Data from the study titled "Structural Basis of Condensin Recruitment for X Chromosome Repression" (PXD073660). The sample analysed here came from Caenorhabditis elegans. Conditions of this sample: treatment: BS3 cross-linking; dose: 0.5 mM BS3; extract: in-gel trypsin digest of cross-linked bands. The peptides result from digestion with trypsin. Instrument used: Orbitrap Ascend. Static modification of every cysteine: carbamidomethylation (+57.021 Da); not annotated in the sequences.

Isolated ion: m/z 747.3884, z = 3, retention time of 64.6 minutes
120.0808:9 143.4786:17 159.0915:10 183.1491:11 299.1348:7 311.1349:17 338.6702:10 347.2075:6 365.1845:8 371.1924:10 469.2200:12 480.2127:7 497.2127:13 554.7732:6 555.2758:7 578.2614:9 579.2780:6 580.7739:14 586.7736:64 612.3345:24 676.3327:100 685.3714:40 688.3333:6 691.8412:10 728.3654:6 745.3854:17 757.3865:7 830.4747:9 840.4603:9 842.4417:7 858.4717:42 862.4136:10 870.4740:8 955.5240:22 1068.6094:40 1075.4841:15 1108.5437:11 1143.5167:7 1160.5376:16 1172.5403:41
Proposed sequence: GLGFLQEIPIPSNWPVDAMK[Formyl]
Probability correct: 35%
Observed mass: 2239.143 Da
Fragment matches:
120.0808 9 imm. F
143.4786 17 none
159.0915 10 imm. W
183.1491 11 none
299.1348 7 int(PSN)
311.1349 17 none
338.6702 10 none
347.2075 6 none
365.1845 8 none
371.1924 10 int(LQE)
469.2200 12 none
480.2127 7 none
497.2127 13 none
554.7732 6 none
555.2758 7 none
578.2614 9 y10-NH3++
579.2780 6 none
580.7739 14 none
586.7736 64 y10++
612.3345 24 none
676.3327 100 none
685.3714 40 none
688.3333 6 y6
691.8412 10 y12++
728.3654 6 b7-NH3
745.3854 17 b7
757.3865 7 none
830.4747 9 a8
840.4603 9 b8-H2O
842.4417 7 none
858.4717 42 b8
862.4136 10 none
870.4740 8 none
955.5240 22 b9
1068.6094 40 b10
1075.4841 15 y9
1108.5437 11 none
1143.5167 7 none
1160.5376 16 none
1172.5403 41 y10